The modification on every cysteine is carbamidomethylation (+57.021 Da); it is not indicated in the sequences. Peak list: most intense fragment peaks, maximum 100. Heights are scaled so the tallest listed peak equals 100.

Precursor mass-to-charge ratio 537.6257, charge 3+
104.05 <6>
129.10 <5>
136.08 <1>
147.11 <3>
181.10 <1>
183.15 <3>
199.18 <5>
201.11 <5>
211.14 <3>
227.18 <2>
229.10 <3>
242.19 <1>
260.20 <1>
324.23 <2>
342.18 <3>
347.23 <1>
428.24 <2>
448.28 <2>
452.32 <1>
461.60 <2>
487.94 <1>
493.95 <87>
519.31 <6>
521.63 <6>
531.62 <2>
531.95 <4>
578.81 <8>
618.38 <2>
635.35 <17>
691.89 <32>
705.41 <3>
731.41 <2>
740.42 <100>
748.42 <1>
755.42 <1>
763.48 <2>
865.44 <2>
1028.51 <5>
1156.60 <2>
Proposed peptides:
1. MPLLKYCSVATSLK: 99%
Chemical formula: C72H123N17O20S2
Mass error: -1.2 ppm
Matched intensity: 96%
Cleavages seen: 13 of 13
Observed mass: 1609.855 Da
Stretches of unproven order: none
Interpreted peaks: y13++ = 740.42, y13+++ = 493.95, y12++ = 691.89, y11++ = 635.35, y10++ = 578.81, y5+ = 519.31, immonium M = 104.05, y1-H2O+ = 129.10, int. LL-CO = 199.18, y9+ = 1028.51, a2+ = 201.11, precursor-NH3+++ = 531.95, b2+ = 229.10, int. PL = 211.14, b3+ = 342.18, y1+ = 147.11, int. PL-CO = 183.15, y7+ = 705.41, int. PLL = 324.23, int. LL = 227.18, y6+ = 618.38, precursor-H2O+++ = 531.62, y4+ = 448.28, y8+ = 865.44, y13-H2O++ = 731.41, y12+++ = 461.60, y10+ = 1156.60, y2-H2O+ = 242.19, int. PLLK = 452.32, y2+ = 260.20, immonium Y = 136.08, y3+ = 347.23

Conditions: Conditions of this sample: run type: standard. Fragmentation type: HCD. These are synthetic peptides, not a digest.